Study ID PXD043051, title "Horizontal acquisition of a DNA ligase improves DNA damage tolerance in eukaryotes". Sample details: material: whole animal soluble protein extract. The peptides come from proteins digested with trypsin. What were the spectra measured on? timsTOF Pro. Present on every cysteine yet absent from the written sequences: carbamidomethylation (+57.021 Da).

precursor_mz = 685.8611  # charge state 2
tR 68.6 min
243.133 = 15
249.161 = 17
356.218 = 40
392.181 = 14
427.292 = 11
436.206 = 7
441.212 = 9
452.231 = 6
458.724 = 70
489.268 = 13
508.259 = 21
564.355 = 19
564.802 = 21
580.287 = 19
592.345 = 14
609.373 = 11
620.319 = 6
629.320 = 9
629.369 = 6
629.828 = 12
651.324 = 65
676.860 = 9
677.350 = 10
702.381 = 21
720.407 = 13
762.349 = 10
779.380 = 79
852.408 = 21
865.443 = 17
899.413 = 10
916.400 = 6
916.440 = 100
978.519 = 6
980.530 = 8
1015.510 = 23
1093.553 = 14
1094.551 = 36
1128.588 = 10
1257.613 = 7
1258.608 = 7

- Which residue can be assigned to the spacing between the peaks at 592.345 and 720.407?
  The spacing of 128.062 matches glutamine (Q), whose residue mass is 128.059.

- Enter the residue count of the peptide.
  A total of 11 residues.

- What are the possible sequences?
  LELVHQAQNYR (0.99)

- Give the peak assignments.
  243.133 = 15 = b2+
249.161 = 17 = ?
356.218 = 40 = b3+
392.181 = 14 = ?
427.292 = 11 = ?
436.206 = 7 = ?
441.212 = 9 = ?
452.231 = 6 = y3+
458.724 = 70 = y7++
489.268 = 13 = ?
508.259 = 21 = y8++
564.355 = 19 = a5+
564.802 = 21 = y9++
580.287 = 19 = y4+
592.345 = 14 = b5+
609.373 = 11 = ?
620.319 = 6 = y10-H2O++
629.320 = 9 = y10++
629.369 = 6 = ?
629.828 = 12 = y10++ isotope
651.324 = 65 = y5+
676.860 = 9 = p-H2O++
677.350 = 10 = p-NH3++
702.381 = 21 = ?
720.407 = 13 = b6+
762.349 = 10 = y6-NH3+
779.380 = 79 = y6+
852.408 = 21 = ?
865.443 = 17 = ?
899.413 = 10 = y7-NH3+
916.400 = 6 = ?
916.440 = 100 = y7+
978.519 = 6 = ?
980.530 = 8 = ?
1015.510 = 23 = y8+
1093.553 = 14 = ?
1094.551 = 36 = ?
1128.588 = 10 = y9+
1257.613 = 7 = ?
1258.608 = 7 = ?

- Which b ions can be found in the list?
  b2, b3, b5 and b6.

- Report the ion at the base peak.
  It is y7+ at m/z 916.440: the last 7 residues (HQAQNYR), charge 1+.